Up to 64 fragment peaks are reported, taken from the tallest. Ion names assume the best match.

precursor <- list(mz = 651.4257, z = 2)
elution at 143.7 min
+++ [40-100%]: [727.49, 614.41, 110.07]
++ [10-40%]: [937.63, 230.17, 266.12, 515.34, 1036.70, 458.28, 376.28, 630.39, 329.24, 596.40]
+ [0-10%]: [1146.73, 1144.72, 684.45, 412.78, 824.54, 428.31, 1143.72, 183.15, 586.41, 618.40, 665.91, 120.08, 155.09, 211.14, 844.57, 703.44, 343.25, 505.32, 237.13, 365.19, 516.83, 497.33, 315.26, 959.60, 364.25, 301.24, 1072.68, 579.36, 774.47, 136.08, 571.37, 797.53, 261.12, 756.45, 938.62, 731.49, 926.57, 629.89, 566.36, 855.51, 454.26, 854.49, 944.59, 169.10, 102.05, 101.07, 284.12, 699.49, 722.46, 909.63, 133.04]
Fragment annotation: 102.05 is immonium E, 230.17 is whole tag, 315.26 is a1, 343.25 is b1, 376.28 is y1, 458.28 is b2, 505.32 is y2, 571.37 is b3, 618.40 is y3, 684.45 is b4, 731.49 is y4, 797.53 is b5, 844.57 is y5, 926.57 is b6, 959.60 is y6
Potential peptides:
#1 (tmt)-LDLLLEK(tmt): 85%
#2 none of these: 15%
Mods: a TMT 6/10/11-plex tag on the N-terminus and a TMT 6/10/11-plex tag on K7
Mass error: -0.3 ppm
Bonds covered: 6 of 6
Measured neutral mass: 1300.837 Da
Residues the ladder does not order: none

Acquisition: The biological source of the sample is Felis catus. The sample: material: kidney medulla. The digest was prepared with trypsin. The instrument was Orbitrap Fusion Lumos.